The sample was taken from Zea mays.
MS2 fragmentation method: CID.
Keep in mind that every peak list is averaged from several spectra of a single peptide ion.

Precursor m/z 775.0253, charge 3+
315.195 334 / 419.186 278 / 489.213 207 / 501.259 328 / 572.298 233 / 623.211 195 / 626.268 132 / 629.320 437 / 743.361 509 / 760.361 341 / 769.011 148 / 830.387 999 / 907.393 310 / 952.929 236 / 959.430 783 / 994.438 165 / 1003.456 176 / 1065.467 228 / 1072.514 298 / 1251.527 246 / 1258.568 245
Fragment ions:
315.195	y3 +PAK
501.259	y5 +GE
572.298	y6 +A
743.361	y8 +GN
830.387	y9 +S
959.430	y10 +E
1072.514	y11 +L
1258.568	y13 +GE
952.929	y19 2+
1003.456	y20 2+ +T
419.186	b4
629.320	b6 +PI
760.361	b7 +M
907.393	b8 +M(ox)
994.438	b9 +S
1065.467	b10 +A
1251.527	b12 +GE
769.011	p-H2O 3+
489.213	int(PIMM(ox))
Suggested sequence: M(ox)GITPIMM(ox)SAGELESGNAGEPAK
Confidence: good
Next best: M(ox)GITPIM(ox)MSAGELESGNAGEPAK (speculative)
Positional isomers that this scan does not fully resolve.
PTMs: oxidation on M1 and oxidation on M8; Bonds covered: 14 of 22; From protein: Ribulose bisphosphate carboxylase/oxygenase activase, chloroplastic (RCA1, Q9ZT00); Protein positions: 178-200